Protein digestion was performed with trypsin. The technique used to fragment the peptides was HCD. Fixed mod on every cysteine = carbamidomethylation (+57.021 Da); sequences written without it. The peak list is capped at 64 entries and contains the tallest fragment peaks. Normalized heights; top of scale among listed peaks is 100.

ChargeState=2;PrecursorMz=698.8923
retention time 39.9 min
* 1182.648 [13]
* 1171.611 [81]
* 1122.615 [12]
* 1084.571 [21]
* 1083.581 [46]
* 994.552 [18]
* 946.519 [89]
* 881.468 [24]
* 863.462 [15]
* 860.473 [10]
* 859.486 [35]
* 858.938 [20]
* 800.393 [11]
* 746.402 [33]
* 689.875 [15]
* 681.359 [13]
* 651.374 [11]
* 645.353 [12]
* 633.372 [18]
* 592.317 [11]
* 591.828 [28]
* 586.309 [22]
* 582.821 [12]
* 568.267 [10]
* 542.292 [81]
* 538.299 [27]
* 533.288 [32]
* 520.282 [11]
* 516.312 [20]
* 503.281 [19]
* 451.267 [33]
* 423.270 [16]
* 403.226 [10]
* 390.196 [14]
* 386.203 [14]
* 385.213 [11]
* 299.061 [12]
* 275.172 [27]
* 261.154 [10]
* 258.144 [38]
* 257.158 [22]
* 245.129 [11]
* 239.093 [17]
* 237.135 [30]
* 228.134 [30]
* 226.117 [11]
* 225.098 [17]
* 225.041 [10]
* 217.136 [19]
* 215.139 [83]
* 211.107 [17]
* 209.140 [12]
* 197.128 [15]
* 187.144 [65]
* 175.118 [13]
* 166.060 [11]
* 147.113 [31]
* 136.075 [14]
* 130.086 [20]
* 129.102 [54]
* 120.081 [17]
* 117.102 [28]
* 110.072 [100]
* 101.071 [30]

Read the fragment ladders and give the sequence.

Precursor at m/z 698.8923 and 2+, hence neutral mass 1395.770 Da.

y series | from C-terminus | start H2O + H+ (19.018):
y1 147.113: +128.095 = K
y2 275.172: +128.059 = Q
y3 403.226: +128.054 = Q
y4 516.312: +113.086 = L/I
y5 645.353: +129.041 = E
y6 746.402: +101.049 = T
y7 859.486: +113.084 = L/I
y8 946.519: +87.033 = S
y9 1083.581: +137.062 = H
y10 1182.648: +99.067 = V
Intact peptide (MH+) less the final y ion: 214.13 = a gap that may be L/I + T (this step gives no order)

b series, N-terminal residue first, counted from a proton (1.007):
b2 215.139: +214.132 = a gap that may be L/I + T (this step gives no order)
b4 451.267: +236.128 = a gap that may be H + V (this step gives no order)
b5 538.299: +87.032 = S
b6 651.374: +113.075 = L/I
b8 881.468: +230.094 = a gap that may be E + T, or M + V (this step gives no order)
b9 994.552: +113.084 = L/I
b10 1122.615: +128.063 = Q
Subtracting water and the last b ion from MH+: 256.15 = a gap that may be K + Q (this step gives no order)

These steps get as far as [gap 214.132]VHSLTELQQK, leaving the gaps open. L = Leu or Ile.

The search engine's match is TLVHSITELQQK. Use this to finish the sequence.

TL weighs 214.132, for the gap of 214.132.
Total: 1395.772 Da calculated, 1395.770 Da from the precursor.

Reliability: 0.99
Peak labels:
immonium Q	101.071
immonium H	110.072
y1-H2O	129.102
y1-NH3	130.086
y1	147.113
a2	187.144
b2-H2O	197.128
int(VH-CO)	209.140
b2	215.139
int(HS)	225.098
int(VH)	237.135
y2-H2O	257.158
y2-NH3	258.144
y2	275.172
y3-NH3	386.203
y3	403.226
a4	423.270
b4	451.267
y4	516.312
b5-H2O	520.282
y9-H2O(2+)	533.288
b5	538.299
y9(2+)	542.292
y10-H2O(2+)	582.821
y10(2+)	591.828
b6-H2O	633.372
y5	645.353
b6	651.374
y6	746.402
y7	859.486
b8-H2O	863.462
b8	881.468
y8	946.519
b9	994.552
y9	1083.581
b10	1122.615
y10	1182.648